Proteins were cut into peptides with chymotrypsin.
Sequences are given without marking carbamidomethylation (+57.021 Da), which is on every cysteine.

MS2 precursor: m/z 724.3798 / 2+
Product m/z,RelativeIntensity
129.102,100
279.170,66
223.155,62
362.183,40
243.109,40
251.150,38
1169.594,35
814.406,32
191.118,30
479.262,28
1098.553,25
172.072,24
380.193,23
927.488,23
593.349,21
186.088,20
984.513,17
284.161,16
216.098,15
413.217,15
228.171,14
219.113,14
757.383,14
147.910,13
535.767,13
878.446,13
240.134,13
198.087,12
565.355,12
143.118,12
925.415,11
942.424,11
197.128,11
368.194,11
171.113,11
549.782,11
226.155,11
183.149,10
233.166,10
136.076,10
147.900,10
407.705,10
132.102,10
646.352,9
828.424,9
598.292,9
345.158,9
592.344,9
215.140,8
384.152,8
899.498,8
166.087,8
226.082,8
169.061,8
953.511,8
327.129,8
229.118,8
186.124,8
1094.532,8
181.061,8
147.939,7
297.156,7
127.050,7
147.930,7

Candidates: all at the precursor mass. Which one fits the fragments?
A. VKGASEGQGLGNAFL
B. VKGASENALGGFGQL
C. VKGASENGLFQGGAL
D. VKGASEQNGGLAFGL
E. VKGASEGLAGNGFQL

A - VKGASEGQGLGNAFL. The counts of b and y ions that match are 11 for A, 5 for B, 2 for C, 4 for D and 3 for E.

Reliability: firm
Fragment ions:
ion	m/z
y1	132.10
int GAS-H2O	198.09
int GAS	216.10
b2	228.17
int GQG	243.11
y2	279.17
b9++	407.71
b12++	549.78
b8	757.38
b9	814.41
a10	899.50
b10	927.49
b11	984.51
b12	1098.55
b13	1169.59